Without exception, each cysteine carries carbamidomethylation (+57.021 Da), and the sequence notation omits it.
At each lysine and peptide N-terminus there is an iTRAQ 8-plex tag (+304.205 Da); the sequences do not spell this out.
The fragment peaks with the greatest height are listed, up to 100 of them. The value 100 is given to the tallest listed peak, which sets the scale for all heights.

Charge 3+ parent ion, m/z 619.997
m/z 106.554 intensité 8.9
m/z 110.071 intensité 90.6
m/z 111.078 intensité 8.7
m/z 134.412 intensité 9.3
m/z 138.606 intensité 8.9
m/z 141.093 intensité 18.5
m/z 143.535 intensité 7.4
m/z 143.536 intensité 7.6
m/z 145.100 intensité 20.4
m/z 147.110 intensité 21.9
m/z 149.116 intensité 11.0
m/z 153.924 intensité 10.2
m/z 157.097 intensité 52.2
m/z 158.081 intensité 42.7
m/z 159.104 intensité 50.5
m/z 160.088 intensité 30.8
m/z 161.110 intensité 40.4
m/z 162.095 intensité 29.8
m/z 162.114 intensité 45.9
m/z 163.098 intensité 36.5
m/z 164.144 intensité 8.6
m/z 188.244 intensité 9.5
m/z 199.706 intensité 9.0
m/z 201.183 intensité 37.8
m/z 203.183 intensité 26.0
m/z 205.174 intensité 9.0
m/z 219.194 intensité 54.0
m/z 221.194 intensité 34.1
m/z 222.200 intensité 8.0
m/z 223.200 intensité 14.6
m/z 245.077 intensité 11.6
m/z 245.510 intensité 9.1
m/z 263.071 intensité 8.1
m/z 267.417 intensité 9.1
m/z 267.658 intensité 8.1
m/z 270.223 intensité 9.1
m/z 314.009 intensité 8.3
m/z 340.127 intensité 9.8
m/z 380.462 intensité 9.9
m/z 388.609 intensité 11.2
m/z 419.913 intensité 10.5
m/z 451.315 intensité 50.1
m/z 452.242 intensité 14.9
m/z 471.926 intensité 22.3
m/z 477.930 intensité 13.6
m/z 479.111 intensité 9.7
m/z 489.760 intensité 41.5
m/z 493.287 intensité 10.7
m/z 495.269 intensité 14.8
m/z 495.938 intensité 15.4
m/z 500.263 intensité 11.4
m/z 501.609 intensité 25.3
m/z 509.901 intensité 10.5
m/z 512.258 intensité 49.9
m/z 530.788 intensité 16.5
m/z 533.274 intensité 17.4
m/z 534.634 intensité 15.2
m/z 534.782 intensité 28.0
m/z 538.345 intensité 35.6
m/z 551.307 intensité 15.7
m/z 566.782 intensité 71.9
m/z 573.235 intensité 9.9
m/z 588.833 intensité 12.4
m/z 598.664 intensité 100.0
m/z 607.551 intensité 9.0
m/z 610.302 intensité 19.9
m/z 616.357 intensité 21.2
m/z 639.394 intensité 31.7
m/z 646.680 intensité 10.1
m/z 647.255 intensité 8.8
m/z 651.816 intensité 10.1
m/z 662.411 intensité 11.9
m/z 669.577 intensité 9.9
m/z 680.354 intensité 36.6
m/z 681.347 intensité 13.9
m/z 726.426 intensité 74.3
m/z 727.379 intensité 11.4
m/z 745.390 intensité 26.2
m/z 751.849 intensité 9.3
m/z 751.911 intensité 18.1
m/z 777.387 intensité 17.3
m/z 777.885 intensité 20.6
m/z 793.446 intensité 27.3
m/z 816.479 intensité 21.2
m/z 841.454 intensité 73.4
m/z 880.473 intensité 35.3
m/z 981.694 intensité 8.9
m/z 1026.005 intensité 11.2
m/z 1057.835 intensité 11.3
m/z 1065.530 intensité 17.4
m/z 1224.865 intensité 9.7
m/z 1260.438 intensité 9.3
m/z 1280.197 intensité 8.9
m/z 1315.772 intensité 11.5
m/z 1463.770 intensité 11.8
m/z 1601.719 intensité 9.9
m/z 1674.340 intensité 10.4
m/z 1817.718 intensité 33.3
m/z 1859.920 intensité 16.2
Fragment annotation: 451.315 (y1) | 538.345 (y2) | 639.394 (y3) | 726.426 (y4) | 841.454 (y5) | 489.760 (y6++) | 1065.530 (y7) | 533.274 (y7++) | 452.242 (b1) | 551.307 (b2) | 680.354 (b3) | 793.446 (b4) | 880.473 (b5) | 566.782 (b7++) | 610.302 (b8++) | 616.357 (b3-CH4SO) | 816.479 (b5-CH4SO) | 500.263 (b6-H2O++) | 651.816 (b9-H2O++) | 598.664 (parent-CH4SO+++) | 340.127 (internal SHD) | 110.071 (imm. H) | 681.347 (b3 13C)
Sequences that fit: {"M[Oxidation]VELSHDSTSK": "confident, 99%"}
Chemical formula: C64[13C]14H132N20[15N]2O27S; Calculated monoisotopic mass: 1856.9763 Da; Bonds covered: 10 of 10; Neutral mass: 1856.969 Da

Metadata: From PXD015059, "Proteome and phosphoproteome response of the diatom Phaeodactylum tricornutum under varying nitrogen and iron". The sample analysed here came from Phaeodactylum tricornutum. Recorded for this sample: material: cells; fraction: fraction 2. Acquisition instrument: LTQ Orbitrap Velos.